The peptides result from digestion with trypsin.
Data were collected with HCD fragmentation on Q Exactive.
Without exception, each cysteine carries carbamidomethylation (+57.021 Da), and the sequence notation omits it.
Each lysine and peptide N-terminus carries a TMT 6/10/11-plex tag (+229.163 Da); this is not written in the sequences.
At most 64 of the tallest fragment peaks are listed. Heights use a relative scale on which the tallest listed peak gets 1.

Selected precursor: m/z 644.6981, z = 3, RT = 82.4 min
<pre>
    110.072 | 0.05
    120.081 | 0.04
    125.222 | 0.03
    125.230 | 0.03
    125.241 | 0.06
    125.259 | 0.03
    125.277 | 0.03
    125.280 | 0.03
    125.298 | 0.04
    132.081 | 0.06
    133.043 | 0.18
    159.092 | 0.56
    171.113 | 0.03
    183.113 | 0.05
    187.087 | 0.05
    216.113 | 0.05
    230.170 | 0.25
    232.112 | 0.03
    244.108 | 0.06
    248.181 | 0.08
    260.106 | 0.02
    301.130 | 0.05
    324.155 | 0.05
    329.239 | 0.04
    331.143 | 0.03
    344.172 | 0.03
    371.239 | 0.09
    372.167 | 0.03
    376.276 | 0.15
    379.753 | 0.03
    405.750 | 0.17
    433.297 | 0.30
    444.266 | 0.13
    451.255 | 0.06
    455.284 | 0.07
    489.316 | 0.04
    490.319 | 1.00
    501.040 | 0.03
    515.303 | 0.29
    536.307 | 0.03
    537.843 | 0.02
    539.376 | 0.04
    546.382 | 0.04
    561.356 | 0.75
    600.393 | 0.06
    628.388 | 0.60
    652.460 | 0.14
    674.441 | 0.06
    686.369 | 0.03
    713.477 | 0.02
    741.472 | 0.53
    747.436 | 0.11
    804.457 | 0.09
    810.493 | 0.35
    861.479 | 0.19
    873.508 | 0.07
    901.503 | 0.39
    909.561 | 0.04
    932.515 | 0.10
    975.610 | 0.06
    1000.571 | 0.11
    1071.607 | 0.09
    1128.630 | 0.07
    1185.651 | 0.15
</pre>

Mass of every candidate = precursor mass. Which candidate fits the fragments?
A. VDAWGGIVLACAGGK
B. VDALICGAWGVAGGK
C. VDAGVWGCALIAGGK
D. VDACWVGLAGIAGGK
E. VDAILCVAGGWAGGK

(E)
Ion matches (b and y): 7 for A, 10 for B, 8 for C, 8 for D and 18 for E.

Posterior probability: 99%
Peak annotations: 376.276 y1; 433.297 y2; 490.319 y3; 561.356 y4; 747.436 y5; 804.457 y6; 861.479 y7; 932.515 y8; 329.239 b1; 444.266 b2; 515.303 b3; 628.388 b4; 741.472 b5; 901.503 b6; 1000.571 b7; 1071.607 b8; 1128.630 b9; 1185.651 b10; 600.393 a4; 713.477 a5; 873.508 a6; 171.113 VA internal; 216.113 GW-CO internal; 232.112 CV-CO internal; 244.108 GW internal; 260.106 CV internal; 301.130 GGW internal; 331.143 CVA internal; 372.167 AGGW internal; 133.043 immonium C(cam); 159.092 immonium W; 230.170 whole tag